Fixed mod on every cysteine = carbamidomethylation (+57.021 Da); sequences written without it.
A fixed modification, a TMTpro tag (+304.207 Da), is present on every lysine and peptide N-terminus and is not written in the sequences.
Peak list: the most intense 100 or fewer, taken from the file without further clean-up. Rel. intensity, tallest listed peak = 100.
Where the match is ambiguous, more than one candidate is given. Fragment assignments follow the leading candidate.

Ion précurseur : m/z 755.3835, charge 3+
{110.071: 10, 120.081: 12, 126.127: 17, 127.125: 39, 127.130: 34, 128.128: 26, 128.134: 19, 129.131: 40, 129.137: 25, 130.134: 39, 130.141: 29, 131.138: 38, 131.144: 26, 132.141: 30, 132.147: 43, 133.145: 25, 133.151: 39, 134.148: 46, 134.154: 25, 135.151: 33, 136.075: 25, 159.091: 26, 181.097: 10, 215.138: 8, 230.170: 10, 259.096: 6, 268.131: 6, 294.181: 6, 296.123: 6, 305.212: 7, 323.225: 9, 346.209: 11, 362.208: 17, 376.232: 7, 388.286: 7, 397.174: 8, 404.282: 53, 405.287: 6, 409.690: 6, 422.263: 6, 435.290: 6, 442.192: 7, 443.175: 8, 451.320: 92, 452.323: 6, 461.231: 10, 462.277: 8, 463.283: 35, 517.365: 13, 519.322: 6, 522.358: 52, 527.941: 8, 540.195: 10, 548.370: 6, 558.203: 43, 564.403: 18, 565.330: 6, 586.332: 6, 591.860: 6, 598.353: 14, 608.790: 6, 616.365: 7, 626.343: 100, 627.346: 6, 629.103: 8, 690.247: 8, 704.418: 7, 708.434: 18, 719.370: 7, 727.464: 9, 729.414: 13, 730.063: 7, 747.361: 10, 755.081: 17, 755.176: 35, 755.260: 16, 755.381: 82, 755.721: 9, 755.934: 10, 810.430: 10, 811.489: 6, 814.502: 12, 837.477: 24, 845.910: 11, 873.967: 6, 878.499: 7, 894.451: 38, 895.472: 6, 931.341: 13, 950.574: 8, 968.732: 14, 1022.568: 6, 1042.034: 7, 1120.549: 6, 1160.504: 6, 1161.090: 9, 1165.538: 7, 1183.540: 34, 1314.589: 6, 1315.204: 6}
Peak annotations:
mz,ion
626.343,b3
451.320,y1
755.381,p^3
522.358,y2
134.148,reporter ion
132.147,reporter ion
558.203,int. PSEED
129.131,reporter ion
133.151,reporter ion
127.125,reporter ion
130.134,reporter ion
131.138,reporter ion
463.283,b2
1183.540,b8
127.130,reporter ion
135.151,reporter ion
132.141,reporter ion
130.141,reporter ion
131.144,reporter ion
159.091,immonium W
128.128,reporter ion
136.075,immonium Y
134.154,reporter ion
129.137,reporter ion
133.145,reporter ion
837.477,y4
128.134,reporter ion
708.434,y3
126.127,reporter ion
598.353,a3
346.209,y3-NH3^2
810.430,b5
755.721,p^3 M+1
950.574,y5
443.175,int. PSEE
305.212,whole tag
1165.538,b8-H2O
435.290,a2
1314.589,b9
627.346,b3 M+1
452.323,y1 M+1
Suggested sequence: SAYPSEEDMIEWAK - secure
Molecular formula: C89[13C]14H156N18[15N]4O32S
Theoretical neutral mass: 2263.1328 Da
Precursor error: -1.8 ppm
Explained intensity: 66%
Cleavages seen: 9 of 13
Source protein: Epidermal growth factor receptor substrate 15 (EPS15, P42566)
Organism: Homo sapiens
Precursor neutral mass: 2263.129 Da

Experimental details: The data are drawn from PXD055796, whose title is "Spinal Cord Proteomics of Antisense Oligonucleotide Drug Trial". The sample was sourced from Homo sapiens. The peptides result from digestion with trypsin. Peptides were fragmented with HCD and the spectra were recorded on Orbitrap Astral.